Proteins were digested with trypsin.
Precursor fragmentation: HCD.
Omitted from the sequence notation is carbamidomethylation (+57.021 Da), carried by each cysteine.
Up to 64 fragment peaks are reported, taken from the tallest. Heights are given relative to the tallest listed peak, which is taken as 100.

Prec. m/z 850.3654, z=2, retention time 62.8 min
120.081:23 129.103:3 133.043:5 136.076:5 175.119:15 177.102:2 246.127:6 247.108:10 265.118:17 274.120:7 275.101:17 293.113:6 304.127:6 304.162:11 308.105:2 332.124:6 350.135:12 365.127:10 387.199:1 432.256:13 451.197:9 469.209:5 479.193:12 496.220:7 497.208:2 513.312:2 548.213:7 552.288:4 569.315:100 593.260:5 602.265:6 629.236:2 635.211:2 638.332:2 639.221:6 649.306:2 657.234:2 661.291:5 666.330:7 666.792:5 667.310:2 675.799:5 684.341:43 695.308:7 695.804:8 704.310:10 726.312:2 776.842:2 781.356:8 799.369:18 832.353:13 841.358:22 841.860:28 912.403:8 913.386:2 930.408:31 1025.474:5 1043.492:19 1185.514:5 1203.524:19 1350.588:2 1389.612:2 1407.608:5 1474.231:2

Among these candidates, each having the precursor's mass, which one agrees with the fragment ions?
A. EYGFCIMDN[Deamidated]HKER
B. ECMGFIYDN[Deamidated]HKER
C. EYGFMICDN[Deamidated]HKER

Answer: A

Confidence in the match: 0.99
Ion assignments: imm F at 120.081 | imm C(cam) at 133.043 | imm Y at 136.076 | y1 at 175.119 | int CI-CO at 246.127 | a2 at 265.118 | int CI at 274.120 | b2-H2O at 275.101 | b2 at 293.113 | y2 at 304.162 | int FC at 308.105 | b3-H2O at 332.124 | b3 at 350.135 | int GFC at 365.127 | y3 at 432.256 | b4-H2O at 479.193 | y4-NH3 at 552.288 | y4 at 569.315 | y9-H2O++ at 593.260 | y9++ at 602.265 | a5 at 629.236 | b5-H2O at 639.221 | b5 at 657.234 | y5-H2O at 666.330 | y10-H2O++ at 666.792 | y5-NH3 at 667.310 | y10++ at 675.799 | y5 at 684.341 | y11-H2O++ at 695.308 | y11-H2O++ isotope at 695.804 | y11++ at 704.310 | y12-H2O++ at 776.842 | y6-H2O at 781.356 | y6 at 799.369 | parent-H2O++ at 841.358 | parent-H2O++ isotope at 841.860 | y7-H2O at 912.403 | y7-NH3 at 913.386 | y7 at 930.408 | y8-H2O at 1025.474 | y8 at 1043.492 | y9-H2O at 1185.514 | y9 at 1203.524 | y10 at 1350.588 | y11-H2O at 1389.612 | y11 at 1407.608